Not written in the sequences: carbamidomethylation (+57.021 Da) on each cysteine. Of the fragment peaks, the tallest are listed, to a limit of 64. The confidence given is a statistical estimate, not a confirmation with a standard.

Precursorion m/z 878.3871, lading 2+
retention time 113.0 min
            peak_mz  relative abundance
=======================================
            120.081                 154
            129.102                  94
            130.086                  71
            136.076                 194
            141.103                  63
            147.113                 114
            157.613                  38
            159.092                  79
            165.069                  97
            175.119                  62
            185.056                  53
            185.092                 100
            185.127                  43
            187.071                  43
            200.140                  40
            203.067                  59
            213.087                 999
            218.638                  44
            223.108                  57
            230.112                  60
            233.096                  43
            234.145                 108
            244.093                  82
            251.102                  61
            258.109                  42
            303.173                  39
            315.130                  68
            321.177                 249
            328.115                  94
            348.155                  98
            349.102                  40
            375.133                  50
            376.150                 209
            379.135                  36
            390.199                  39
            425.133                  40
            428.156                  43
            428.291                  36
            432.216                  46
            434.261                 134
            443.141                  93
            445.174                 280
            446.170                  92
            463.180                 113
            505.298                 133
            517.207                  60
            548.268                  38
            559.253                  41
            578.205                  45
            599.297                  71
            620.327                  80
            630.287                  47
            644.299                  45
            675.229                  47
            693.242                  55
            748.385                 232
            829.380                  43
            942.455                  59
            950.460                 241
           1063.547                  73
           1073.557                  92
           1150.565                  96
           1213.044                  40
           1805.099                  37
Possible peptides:
#1 DDPDYSIAMGADALSSK [0.98]
Modified residues: none
Formula: C73H114N18O30S
Monoisotopic mass: 1754.7669 Da
Precursor mass error: -4.1 ppm
Protein's organism: Proteus mirabilis
Peak identities:
mz,ion
129.102,y1-H2O
130.086,y1-NH3
136.076,Y immonium
147.113,y1
203.067,a2
234.145,y2
244.093,int(GAD)
258.109,int(ADA)
315.130,int(GADA)
321.177,y3
328.115,b3
375.133,int(MGAD)
376.150,int(PDY)
425.133,b4-H2O
434.261,y4
443.141,b4
463.180,int(PDYS)
505.298,y5
620.327,y6
675.229,b6-H2O
693.242,b6
748.385,y8
950.460,y10
1063.547,y11

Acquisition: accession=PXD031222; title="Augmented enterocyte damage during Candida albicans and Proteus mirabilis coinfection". Species in the dataset: Candida albicans and Proteus mirabilis HI4320. Experimental condition: strain: HI4320; medium: KBM cell culture medium; treatment: none (unconditioned medium); time: 5 h. Proteins were subjected to digestion with trypsin. Instrument used: Q Exactive HF.